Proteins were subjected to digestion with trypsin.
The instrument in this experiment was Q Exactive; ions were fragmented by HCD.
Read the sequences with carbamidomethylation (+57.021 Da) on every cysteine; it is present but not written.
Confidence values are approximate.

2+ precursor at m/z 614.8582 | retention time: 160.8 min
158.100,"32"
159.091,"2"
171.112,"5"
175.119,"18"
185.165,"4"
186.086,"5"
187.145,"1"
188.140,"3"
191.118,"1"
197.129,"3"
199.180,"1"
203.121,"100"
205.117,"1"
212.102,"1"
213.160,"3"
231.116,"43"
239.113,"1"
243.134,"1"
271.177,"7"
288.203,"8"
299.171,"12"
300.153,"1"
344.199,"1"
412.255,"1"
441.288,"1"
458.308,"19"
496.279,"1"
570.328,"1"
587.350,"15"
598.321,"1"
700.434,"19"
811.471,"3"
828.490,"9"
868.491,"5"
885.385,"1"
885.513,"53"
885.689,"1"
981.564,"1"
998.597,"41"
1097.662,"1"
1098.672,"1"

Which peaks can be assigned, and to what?
171.112: internal IG, 175.119: y1, 185.165: internal VI-CO, 186.086: internal GQ, 203.121: a2, 213.160: internal VI, 231.116: b2, 243.134: internal LE, 271.177: y2-NH3, 288.203: y2, 299.171: internal IGQ, 300.153: internal LEG, 344.199: b3, 412.255: internal IGQL, 458.308: y4, 570.328: y5-NH3, 587.350: y5, 700.434: y6, 811.471: y7-NH3, 828.490: y7, 868.491: y8-NH3, 885.513: y8, 981.564: y9-NH3, 998.597: y9, 1097.662: y10, 1098.672: y10 isotope

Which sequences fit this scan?
MVIGQLEGILR
Estimated confidence: firm
Competing matches: none

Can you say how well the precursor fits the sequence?
Calculated m/z: 614.8577; error: +0.7 ppm.

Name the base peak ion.
m/z 203.121 is assigned as a2, that is, the first 2 residues (MV), charge 1+, minus CO.

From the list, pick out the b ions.
b2 and b3.